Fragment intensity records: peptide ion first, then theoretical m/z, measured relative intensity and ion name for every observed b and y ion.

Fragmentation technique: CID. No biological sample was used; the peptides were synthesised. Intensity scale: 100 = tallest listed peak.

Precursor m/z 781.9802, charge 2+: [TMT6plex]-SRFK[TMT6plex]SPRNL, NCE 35
(250.153 1) [y4++]
(317.202 1) [b1]
(472.298 3) [y6++]
(473.303 7) [b2]
(489.318 6) [b4++]
(499.299 12) [y4]
(581.361 11) [b6++]
(586.331 8) [y5]
(620.372 12) [b3]
(623.883 7) [y8++]
(659.411 100) [b7++]
(716.433 66) [b8++]
(943.589 8) [y6]
(977.630 6) [b4]
(1064.662 4) [b5]
(1090.657 18) [y7]
(1246.758 2) [y8]
(1317.816 1) [b7]

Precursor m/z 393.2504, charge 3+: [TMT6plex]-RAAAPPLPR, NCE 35
(175.119 11) [y1]
(193.639 16) [b1++]
(229.158 8) [b2++]
(241.658 7) [y4++]
(264.676 21) [b3++]
(272.172 10) [y2]
(290.184 44) [y5++]
(300.195 34) [b4++]
(348.721 60) [b5++]
(361.221 1) [y7++]
(385.256 7) [y3]
(386.271 2) [b1]
(397.248 31) [b6++]
(453.790 100) [b7++]
(457.308 1) [b2]
(482.309 74) [y4]
(502.316 9) [b8++]
(528.346 5) [b3]
(579.361 47) [y5]
(599.383 12) [b4]
(650.398 6) [y6]
(721.436 4) [y7]
(792.473 3) [y8]
(793.488 2) [b6]
(906.572 3) [b7]

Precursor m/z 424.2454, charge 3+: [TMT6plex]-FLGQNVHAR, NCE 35
(175.119 11) [y1]
(192.111 12) [y3++]
(241.645 10) [y4++]
(246.156 21) [y2]
(298.667 15) [y5++]
(362.696 3) [y6++]
(377.239 11) [b1]
(383.215 100) [y3]
(391.207 10) [y7++]
(447.749 2) [y8++]
(482.283 30) [y4]
(490.323 35) [b2]
(513.290 24) [b7++]
(547.344 25) [b3]
(548.809 17) [b8++]
(596.326 27) [y5]
(675.403 21) [b4]
(789.446 30) [b5]
(888.514 8) [b6]

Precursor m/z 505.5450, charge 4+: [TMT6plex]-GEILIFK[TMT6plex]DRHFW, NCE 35
(205.097 6) [y1]
(323.166 5) [y4++]
(352.166 14) [y2]
(416.234 10) [b2]
(422.231 6) [y7+++]
(459.926 10) [y8+++]
(489.224 1) [y3]
(497.621 6) [y9+++]
(510.985 9) [b9+++]
(529.318 29) [b3]
(535.315 5) [y10+++]
(556.671 100) [b10+++]
(559.309 8) [y6++]
(605.694 83) [b11+++]
(630.410 2) [b7++]
(632.843 74) [y7++]
(642.402 28) [b4]
(645.326 2) [y4]
(687.924 22) [b8++]
(689.385 77) [y8++]
(745.927 7) [y9++]
(755.486 6) [b5]
(760.353 3) [y5]
(765.974 3) [b9++]

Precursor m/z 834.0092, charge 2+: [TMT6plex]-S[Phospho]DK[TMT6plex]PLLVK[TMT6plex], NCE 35
(351.260 3) [y4++]
(376.276 51) [y1]
(397.169 3) [b1]
(475.344 10) [y2]
(512.195 30) [b2]
(540.299 2) [b5++]
(578.415 100) [y6++]
(588.428 13) [y3]
(596.841 1) [b6++]
(635.929 24) [y7++]
(646.375 40) [b7++]
(701.512 13) [y4]
(798.565 47) [y5]
(869.453 17) [b3]
(1079.590 3) [b5]
(1155.823 64) [y6]
(1192.674 4) [b6]
(1270.850 7) [y7]
(1291.743 12) [b7]

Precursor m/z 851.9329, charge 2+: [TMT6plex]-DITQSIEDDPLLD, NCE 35
(345.197 4) [b1]
(457.266 35) [y4]
(458.281 19) [b2]
(559.329 8) [b3]
(572.293 12) [y5]
(687.387 50) [b4]
(774.419 19) [b5]
(816.362 85) [y7]
(887.504 100) [b6]
(1016.546 42) [b7]
(1131.573 23) [b8]
(1144.537 8) [y10]
(1246.600 81) [b9]
(1456.737 19) [b11]

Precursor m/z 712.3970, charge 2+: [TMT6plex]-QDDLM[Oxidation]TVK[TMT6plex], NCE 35
(358.229 13) [b1]
(376.276 70) [y1]
(473.256 46) [b2]
(475.344 15) [y2]
(576.392 11) [y3]
(588.283 100) [b3]
(701.367 7) [b4]
(723.427 7) [y4]
(836.511 59) [y5]
(848.402 11) [b5]
(949.450 7) [b6]
(951.538 20) [y6]
(1048.518 39) [b7]
(1066.565 15) [y7]